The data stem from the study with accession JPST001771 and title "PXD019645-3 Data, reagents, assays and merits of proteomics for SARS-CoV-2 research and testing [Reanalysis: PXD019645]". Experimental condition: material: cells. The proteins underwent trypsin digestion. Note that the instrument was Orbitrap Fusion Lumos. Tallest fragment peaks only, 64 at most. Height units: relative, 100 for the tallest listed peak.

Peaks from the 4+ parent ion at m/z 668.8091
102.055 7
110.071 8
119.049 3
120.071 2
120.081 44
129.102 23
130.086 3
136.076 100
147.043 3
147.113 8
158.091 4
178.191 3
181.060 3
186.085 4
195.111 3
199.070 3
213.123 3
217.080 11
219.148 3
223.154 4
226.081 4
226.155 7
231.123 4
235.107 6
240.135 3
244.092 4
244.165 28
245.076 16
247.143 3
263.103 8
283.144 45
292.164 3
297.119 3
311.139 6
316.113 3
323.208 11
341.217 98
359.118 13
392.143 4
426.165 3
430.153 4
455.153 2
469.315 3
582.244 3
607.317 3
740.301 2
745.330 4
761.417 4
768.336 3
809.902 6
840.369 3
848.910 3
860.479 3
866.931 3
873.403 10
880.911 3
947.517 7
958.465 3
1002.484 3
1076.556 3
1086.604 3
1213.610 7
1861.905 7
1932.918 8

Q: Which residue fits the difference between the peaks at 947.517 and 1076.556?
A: The spacing of 129.039 matches glutamate (E), whose residue mass is 129.043.

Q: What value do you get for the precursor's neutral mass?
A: By the relation M = (m/z − 1.00728) × 4, M is 2671.207 Da.

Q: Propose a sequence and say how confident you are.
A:
#1 YFDENAAEDFEKHESVEYKPPK: secure

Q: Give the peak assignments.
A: {"147.11": "y1", "244.17": "y2", "341.22": "y3", "469.32": "y4", "761.42": "y6", "860.48": "y7", "947.52": "y8", "1076.56": "y9", "1213.61": "y10", "607.32": "y10^2", "866.93": "y14^2", "1861.91": "y15", "1932.92": "y16", "1002.48": "y17^2", "311.14": "b2", "426.17": "b3", "740.30": "b6", "129.10": "y1-H2O", "130.09": "y1-NH3", "226.16": "y2-H2O", "323.21": "y3-H2O", "958.47": "y16-NH3^2", "283.14": "a2", "158.09": "NA-CO internal", "186.09": "NA internal", "195.11": "PP internal", "199.07": "ES-H2O internal", "217.08": "ES internal", "226.08": "EN-H2O internal", "235.11": "FD-CO internal", "244.09": "EN internal", "245.08": "DE internal", "263.10": "FD internal", "292.16": "YK internal", "316.11": "AED internal", "359.12": "DEN internal", "392.14": "FDE internal", "430.15": "DENA internal", "102.06": "E immonium", "110.07": "H immonium", "120.08": "F immonium", "136.08": "Y immonium"}

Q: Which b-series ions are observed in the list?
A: b2, b3 and b6.

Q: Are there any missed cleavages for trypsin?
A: Missed after K12; count 1.

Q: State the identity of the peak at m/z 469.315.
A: The ion y4 gives the peak at m/z 469.315; it corresponds to the last 4 residues (KPPK), charge 1+.